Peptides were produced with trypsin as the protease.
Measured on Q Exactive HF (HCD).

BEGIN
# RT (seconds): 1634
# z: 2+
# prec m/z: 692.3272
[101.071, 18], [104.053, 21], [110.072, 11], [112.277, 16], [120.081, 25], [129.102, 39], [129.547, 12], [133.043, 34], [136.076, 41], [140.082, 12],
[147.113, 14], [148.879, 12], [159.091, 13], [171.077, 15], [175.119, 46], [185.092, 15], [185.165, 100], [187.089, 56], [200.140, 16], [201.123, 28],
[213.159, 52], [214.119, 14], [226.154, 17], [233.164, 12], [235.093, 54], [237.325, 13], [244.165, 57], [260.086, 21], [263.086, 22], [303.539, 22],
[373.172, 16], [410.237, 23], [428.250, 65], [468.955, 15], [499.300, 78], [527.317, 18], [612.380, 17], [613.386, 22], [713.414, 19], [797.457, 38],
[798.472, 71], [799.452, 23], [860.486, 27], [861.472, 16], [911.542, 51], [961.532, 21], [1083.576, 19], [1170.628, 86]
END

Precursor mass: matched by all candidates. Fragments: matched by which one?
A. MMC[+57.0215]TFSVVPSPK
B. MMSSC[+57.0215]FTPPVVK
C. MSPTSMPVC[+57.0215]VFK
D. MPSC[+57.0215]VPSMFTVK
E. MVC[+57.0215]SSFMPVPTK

Which one? A, MMC[+57.0215]TFSVVPSPK.

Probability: 99%
Assignments: 104.053 [immonium M]; 120.081 [immonium F]; 129.102 [y1-18]; 133.043 [immonium C(cam)]; 147.113 [y1]; 226.154 [y2-18]; 235.093 [a2]; 244.165 [y2]; 263.086 [b2]; 410.237 [y4-18]; 428.250 [y4]; 527.317 [y5]; 713.414 [y7]; 860.486 [y8]; 961.532 [y9]